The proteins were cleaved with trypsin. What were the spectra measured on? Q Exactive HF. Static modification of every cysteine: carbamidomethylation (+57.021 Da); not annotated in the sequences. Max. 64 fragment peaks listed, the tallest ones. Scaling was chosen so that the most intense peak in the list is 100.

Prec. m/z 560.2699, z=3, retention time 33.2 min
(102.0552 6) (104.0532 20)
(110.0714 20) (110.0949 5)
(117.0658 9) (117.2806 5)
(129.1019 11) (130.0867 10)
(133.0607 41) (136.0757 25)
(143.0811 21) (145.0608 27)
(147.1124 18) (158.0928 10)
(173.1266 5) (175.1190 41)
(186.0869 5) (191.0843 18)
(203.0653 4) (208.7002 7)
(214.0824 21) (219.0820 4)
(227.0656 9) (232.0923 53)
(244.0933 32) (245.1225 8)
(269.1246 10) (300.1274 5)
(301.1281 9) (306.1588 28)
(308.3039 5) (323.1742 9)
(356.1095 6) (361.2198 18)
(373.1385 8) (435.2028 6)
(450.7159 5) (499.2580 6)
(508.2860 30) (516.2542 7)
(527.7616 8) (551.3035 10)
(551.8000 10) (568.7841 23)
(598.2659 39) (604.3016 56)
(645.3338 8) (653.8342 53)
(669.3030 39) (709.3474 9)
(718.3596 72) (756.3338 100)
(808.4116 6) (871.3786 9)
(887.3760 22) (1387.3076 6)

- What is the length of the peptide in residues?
  14 residues long.

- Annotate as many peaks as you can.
  175.1190,y1
361.2198,y3
508.2860,y4
323.1742,y5^2
808.4116,y6
568.7841,y9^2
604.3016,y10^2
653.8342,y11^2
718.3596,y12^2
244.0933,b2
373.1385,b3
158.0928,y1-NH3
245.1225,y2-NH3
709.3474,y12-H2O^2
227.0656,b2-NH3
356.1095,b3-NH3
301.1281,int YH
102.0552,Imm-E
110.0714,Imm-H
136.0757,Imm-Y

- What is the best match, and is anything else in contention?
  DQEVAGRDYHFVSR (confidence 99%)

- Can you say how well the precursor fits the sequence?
  +1.2 ppm, based on a calculated m/z of 560.2693.